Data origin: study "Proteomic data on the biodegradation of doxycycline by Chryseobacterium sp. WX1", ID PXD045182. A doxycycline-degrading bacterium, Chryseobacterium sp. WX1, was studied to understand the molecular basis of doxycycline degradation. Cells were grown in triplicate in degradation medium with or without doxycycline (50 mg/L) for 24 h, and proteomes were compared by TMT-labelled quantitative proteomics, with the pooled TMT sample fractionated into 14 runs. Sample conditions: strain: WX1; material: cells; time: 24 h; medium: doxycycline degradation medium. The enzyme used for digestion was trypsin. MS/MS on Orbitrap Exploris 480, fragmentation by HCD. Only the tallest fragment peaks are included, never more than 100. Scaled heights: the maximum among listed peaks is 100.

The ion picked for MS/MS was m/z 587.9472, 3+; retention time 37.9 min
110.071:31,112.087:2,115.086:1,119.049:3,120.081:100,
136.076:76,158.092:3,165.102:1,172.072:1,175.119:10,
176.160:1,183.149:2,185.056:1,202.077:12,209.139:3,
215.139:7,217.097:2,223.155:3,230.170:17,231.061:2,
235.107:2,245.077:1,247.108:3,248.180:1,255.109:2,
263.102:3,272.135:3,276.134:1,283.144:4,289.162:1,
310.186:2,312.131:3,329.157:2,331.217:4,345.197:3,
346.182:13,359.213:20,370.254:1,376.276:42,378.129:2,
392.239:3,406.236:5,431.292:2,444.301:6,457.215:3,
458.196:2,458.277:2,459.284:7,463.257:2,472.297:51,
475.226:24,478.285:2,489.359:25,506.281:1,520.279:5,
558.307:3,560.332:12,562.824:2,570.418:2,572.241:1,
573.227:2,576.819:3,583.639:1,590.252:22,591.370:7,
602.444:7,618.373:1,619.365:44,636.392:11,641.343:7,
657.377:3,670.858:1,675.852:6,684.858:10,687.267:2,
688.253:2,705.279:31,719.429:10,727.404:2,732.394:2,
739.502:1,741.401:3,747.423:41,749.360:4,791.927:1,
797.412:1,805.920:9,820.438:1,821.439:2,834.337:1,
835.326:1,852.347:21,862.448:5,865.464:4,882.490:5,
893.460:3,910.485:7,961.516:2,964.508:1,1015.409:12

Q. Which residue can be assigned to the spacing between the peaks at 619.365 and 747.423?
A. A difference of 128.058 is observed; it matches glutamine (Q), residue mass 128.059.

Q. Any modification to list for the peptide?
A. Yes. On the peptide: a TMT 6/10/11-plex tag on the N-terminus.

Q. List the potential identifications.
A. [TMT6plex]-ELFQYFDDEGNR, probability 99%

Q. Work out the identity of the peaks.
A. immonium F = 120.08, immonium Y = 136.08, b2 = 472.30, b3 = 619.37, b4 = 747.42, y6 = 705.28, y4 = 475.23, y5 = 590.25, y7 = 852.35, b1 = 359.21, whole tag = 230.17, y3 = 346.18, y8 = 1015.41, a4 = 719.43, y1 = 175.12, b5 = 910.49, a3 = 591.37, a2 = 444.30, a5 = 882.49, a1 = 331.22, y4-18 = 457.22, y1-17 = 158.09, internal-FD = 263.10, b5-17 = 893.46, y2-17 = 272.14, y6-17 = 688.25, y3-17 = 329.16, y5-17 = 573.23, y6-18 = 687.27, internal-DD = 231.06, internal-FD-28 = 235.11, y4-17 = 458.20, immonium R-17 = 112.09, internal-FDD = 378.13, internal-FQ = 276.13, y7-18 = 834.34, internal-DE = 245.08, internal-GN = 172.07, y2 = 289.16, y7-17 = 835.33, y9^2 = 572.24

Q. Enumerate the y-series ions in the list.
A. y1, y2, y3, y4, y5, y6, y7, y8 and y9.

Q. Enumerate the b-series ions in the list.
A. b1, b2, b3, b4 and b5.

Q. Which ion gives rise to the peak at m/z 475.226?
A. That's y4 at m/z 475.226, in other words the last 4 residues (EGNR), charge 1+.